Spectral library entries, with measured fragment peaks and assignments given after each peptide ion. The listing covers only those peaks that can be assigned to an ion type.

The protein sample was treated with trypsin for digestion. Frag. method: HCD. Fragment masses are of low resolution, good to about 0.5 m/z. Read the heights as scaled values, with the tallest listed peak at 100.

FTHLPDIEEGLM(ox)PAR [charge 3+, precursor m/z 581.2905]
-----
157.1  23.04 y_1-H2O
175.2  41.87 y_1
343.3  100.00 y_3
386.2  50.41 b_3
490.4  88.24 y_4
499.4  52.74 b_4
596.5  27.41 b_5
660.5  37.83 y_6
711.4  48.20 b_6
789.6  51.14 y_7
824.6  50.00 b_7
1139.8  25.71 b_10
-----
Estimated probability: 0.99